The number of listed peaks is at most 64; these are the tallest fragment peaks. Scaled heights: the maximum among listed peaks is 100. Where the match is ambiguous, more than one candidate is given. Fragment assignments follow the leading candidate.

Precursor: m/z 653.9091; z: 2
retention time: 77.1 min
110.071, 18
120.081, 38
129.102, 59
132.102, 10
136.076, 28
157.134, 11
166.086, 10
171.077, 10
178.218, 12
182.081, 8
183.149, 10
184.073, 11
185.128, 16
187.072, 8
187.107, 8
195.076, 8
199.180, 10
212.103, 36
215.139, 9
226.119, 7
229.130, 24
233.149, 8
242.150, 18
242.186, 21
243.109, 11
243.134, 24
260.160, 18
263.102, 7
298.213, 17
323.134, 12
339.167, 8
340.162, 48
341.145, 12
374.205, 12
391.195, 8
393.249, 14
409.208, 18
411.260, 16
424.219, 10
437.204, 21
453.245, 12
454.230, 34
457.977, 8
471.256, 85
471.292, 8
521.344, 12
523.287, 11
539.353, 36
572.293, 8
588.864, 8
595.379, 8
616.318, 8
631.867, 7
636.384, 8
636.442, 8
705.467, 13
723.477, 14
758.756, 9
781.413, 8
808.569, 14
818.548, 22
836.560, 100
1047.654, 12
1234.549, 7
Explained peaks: 132.102 y1 +L, 260.160 y2 +Q, 374.205 y3 +N, 471.256 y4 +P, 185.128 b2 +AL, 298.213 b3 +L, 636.442 b6 +KPL, 723.477 b7 +S, 836.560 b8 +I, 1047.654 b10 +PN, 242.150 y2-H2O, 243.134 y2-NH3, 453.245 y4-H2O, 454.230 y4-NH3, 705.467 b7-H2O, 818.548 b8-H2O, 157.134 a2, 808.569 a8, 340.162 PNQ internal, 411.260 PLSI internal
Call: ALLKPLSIPNQL, very high, 99%
Modifications: none
Elemental formula: C61H107N15O16
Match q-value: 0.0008
Neutral mass: 1305.804 Da
Order taken from the database: A1-L2, K4-L6

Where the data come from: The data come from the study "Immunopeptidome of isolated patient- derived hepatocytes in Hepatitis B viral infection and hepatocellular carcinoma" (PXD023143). The sample analysed here came from Homo sapiens. Experimental condition: extract: HLA-I bound peptides (immunoprecipitation). Digestion: none; peptides measured without protease treatment. Spectra were acquired by HCD fragmentation; the instrument was Orbitrap Fusion Lumos.